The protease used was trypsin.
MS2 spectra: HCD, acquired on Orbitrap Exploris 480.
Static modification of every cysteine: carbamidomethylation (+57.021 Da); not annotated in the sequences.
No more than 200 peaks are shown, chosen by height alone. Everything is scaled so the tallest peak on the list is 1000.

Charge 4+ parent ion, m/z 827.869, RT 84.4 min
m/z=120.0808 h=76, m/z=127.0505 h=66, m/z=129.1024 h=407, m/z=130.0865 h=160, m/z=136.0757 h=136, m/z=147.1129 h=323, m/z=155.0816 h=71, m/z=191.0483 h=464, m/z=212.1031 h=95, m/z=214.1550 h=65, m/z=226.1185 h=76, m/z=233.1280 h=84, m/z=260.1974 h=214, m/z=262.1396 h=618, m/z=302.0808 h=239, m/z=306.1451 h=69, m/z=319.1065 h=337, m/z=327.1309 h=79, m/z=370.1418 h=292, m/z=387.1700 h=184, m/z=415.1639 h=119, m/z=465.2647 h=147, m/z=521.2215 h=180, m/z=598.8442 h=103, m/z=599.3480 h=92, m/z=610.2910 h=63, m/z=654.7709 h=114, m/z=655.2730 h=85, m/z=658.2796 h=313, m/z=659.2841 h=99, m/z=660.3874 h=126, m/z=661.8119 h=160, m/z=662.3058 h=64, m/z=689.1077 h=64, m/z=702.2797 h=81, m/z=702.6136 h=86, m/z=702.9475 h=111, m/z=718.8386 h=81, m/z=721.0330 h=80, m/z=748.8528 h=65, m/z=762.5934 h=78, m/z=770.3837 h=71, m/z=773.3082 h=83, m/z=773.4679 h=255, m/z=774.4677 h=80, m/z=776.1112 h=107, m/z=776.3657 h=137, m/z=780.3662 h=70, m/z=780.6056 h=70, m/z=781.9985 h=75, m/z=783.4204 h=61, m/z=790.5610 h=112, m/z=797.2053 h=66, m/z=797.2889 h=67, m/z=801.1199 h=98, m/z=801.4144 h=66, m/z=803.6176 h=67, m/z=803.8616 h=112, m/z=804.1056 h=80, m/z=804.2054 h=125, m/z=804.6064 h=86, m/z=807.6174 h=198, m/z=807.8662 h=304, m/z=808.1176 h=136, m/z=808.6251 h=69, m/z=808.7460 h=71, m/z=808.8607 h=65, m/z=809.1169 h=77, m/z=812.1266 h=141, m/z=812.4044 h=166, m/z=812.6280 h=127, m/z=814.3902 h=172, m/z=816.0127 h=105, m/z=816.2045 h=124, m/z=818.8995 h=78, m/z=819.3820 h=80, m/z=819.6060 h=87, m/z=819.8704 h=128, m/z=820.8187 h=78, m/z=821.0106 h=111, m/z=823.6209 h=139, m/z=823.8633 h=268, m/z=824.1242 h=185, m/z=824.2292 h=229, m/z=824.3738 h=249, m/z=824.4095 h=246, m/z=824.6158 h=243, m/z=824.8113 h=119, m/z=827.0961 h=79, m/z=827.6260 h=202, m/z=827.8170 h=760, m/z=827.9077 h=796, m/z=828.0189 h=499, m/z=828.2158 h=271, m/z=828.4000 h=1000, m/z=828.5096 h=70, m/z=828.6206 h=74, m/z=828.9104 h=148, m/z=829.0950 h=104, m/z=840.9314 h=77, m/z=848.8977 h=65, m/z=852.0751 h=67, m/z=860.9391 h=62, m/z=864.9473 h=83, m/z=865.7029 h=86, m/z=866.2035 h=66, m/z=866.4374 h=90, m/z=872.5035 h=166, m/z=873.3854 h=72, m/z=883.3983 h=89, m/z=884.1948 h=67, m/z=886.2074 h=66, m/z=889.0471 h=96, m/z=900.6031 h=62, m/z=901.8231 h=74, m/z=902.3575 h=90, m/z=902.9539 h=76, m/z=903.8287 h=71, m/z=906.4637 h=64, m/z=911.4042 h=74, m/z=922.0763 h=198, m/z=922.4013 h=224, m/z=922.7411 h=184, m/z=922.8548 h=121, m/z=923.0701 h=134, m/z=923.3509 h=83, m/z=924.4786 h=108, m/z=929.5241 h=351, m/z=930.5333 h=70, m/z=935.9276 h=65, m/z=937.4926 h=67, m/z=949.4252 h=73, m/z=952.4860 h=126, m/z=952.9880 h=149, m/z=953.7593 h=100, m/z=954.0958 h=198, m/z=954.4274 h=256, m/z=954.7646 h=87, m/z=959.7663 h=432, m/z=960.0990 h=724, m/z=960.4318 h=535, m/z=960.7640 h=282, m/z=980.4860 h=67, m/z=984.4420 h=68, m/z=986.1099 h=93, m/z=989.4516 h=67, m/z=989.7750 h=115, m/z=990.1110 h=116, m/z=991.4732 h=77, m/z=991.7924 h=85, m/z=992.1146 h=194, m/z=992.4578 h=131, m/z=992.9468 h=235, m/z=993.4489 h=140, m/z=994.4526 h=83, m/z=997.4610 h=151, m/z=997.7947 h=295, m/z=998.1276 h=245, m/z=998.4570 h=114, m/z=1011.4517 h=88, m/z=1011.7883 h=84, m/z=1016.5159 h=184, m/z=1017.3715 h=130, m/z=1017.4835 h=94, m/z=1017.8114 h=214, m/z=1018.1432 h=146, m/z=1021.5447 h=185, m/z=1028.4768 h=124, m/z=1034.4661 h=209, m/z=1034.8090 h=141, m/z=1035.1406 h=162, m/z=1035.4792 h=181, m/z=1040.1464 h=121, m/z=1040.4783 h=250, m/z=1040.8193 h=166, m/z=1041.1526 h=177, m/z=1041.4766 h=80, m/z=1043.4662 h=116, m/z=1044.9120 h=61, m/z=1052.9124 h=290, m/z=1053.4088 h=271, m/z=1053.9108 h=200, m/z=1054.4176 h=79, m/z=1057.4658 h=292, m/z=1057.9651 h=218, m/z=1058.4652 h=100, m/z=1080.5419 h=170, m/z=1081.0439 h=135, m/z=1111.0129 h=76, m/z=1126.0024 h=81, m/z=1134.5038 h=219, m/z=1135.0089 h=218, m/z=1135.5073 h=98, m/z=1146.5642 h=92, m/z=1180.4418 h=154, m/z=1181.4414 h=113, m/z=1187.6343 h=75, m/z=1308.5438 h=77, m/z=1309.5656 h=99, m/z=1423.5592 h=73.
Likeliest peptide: [Carbamyl]-M[Oxidation]QILVERFKPYCNFDKYDEDHSGDDK [85%]
Modifications: carbamylation on the N-terminus and oxidation on M1
Bond coverage: 17 of 25
Order not fixed by the main ion series: E6-K9, P10-Y11, C12-F14, S22-D24
What each peak is:
- y_23³⁺ isotope, 960.0990
- y_2, 262.1396
- y_23³⁺ 2nd isotope, 960.4318
- b_1, 191.0483
- y_23³⁺, 959.7663
- y_1-H2O, 129.1024
- b_2, 319.1065
- y_1, 147.1129
- y_6, 658.2796
- y_24³⁺ isotope, 997.7947
- y_17²⁺, 1052.9124
- y_23³⁺ 3rd isotope, 960.7640
- y_17²⁺ isotope, 1053.4088
- y_25³⁺ isotope, 1040.4783
- y_24³⁺ 2nd isotope, 998.1276
- b_2-NH3, 302.0808
- y_17²⁺ 2nd isotope, 1053.9108
- y_22³⁺, 922.0763
- y_5, 521.2215
- y_25³⁺ 3rd isotope, 1041.1526
- y_25³⁺ 2nd isotope, 1040.8193
- y_1-NH3, 130.0865
- y_10, 1180.4418
- y_24³⁺, 997.4610
- parent-NH3⁴⁺, 823.6209
- immonium Y, 136.0757
- y_9, 1017.3715
- y_15²⁺, 922.8548
- y_25³⁺, 1040.1464
- b_3-NH3, 415.1639
- y_11²⁺, 654.7709
- y_24³⁺ 3rd isotope, 998.4570
- y_10 isotope, 1181.4414
- y_17³⁺ 2nd isotope, 702.9475
- y_6 isotope, 659.2841
- y_21³⁺, 889.0471
- y_8, 902.3575
- y_17³⁺ isotope, 702.6136
- y_11²⁺ isotope, 655.2730
- y_15²⁺ isotope, 923.3509
- y_7, 773.3082
- y_17³⁺, 702.2797
- y_17²⁺ 3rd isotope, 1054.4176
- y_11, 1308.5438
- immonium F, 120.0808
- b_9-NH3, 1187.6343
- y_12, 1423.5592
- y_25⁴⁺, 780.3662
- internal PYCNFD, 797.2889